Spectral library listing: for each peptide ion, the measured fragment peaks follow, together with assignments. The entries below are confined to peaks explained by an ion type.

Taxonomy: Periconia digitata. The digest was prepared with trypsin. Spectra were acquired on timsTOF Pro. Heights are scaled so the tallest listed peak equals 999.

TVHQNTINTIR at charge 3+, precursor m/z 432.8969
338.18 (63) [b3] 380.16 (16) [internal HQN] 389.25 (63) [y3] 466.24 (53) [b4] 481.21 (26) [internal HQNT]
485.28 (26) [y4-H2O] 486.26 (178) [y4-NH3] 503.29 (999) [y4] 548.79 (42) [y9++] 580.28 (224) [b5]
663.32 (185) [b6-H2O] 681.33 (561) [b6] 717.42 (29) [y6] 777.38 (17) [b7-NH3]
Reliability: 90%

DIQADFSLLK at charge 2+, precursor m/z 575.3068
357.17 (60) [b3] 452.74 (58) [y8-NH3++] 460.31 (50) [y4] 461.26 (135) [y8++] 607.38 (140) [y5]
690.30 (21) [b6] 705.39 (27) [y6-NH3] 722.40 (390) [y6] 793.44 (999) [y7] 903.48 (307) [y8-H2O]
904.47 (336) [y8-NH3] 921.50 (894) [y8]
Reliability: 99%